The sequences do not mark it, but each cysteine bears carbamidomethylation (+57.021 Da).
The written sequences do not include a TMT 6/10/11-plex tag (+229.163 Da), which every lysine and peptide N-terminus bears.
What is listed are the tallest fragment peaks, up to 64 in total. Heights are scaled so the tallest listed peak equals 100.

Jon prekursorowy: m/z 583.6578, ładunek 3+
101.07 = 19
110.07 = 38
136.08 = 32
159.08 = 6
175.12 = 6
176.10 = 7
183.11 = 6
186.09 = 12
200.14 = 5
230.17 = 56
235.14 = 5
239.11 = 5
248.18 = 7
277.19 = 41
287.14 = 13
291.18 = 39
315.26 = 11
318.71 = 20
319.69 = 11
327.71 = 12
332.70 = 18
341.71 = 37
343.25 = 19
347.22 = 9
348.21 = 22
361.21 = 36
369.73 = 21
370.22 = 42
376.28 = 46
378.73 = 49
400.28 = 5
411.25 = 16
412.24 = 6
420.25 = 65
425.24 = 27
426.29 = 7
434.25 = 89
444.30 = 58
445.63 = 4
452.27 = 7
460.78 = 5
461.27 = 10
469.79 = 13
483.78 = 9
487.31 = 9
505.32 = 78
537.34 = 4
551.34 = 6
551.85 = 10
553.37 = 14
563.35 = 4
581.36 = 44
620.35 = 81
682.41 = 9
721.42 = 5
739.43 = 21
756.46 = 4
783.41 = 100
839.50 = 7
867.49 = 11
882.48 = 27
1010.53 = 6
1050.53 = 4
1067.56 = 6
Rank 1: ITHTGQVYDEK
Confidence: 99%
Molecular formula: C72[13C]8H127N17[15N]2O24; Calculated monoisotopic mass: 1747.9510 Da; Intensity explained: 73%; Backbone bonds with an ion: 10 of 10; Neutral mass: 1747.952 Da
Fragment ions:
376.28  y1
505.32  y2
620.35  y3
783.41  y4
882.48  y5
1010.53  y6
1067.56  y7
343.25  b1
444.30  b2
581.36  b3
291.18  b3++
682.41  b4
341.71  b4++
739.43  b5
370.22  b5++
867.49  b6
434.25  b6++
483.78  b7++
487.31  y2-H2O
1050.53  y7-NH3
426.29  b2-H2O
563.35  b3-H2O
332.70  b4-H2O++
721.42  b5-H2O
361.21  b5-H2O++
425.24  b6-H2O++
315.26  a1
553.37  a3
839.50  a6
159.08  internal-TG
186.09  internal-GQ
239.11  internal-TH
287.14  internal-TGQ
101.07  Q immonium
110.07  H immonium
136.08  Y immonium
230.17  intact tag

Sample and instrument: Source organism: Rattus norvegicus. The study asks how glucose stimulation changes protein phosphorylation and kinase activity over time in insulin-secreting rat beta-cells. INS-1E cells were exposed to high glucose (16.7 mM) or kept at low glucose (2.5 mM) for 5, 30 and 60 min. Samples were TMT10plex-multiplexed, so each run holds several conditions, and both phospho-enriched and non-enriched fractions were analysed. Experimental condition: strain: INS-1E; material: cell lysate; medium: Krebs-Ringer bicarbonate HEPES buffer; multiplexed conditions: high glucose 16.7 mM and low glucose 2.5 mM at 5, 30 and 60 min. Proteins were subjected to digestion with trypsin. The peptides were measured on LTQ Orbitrap Elite.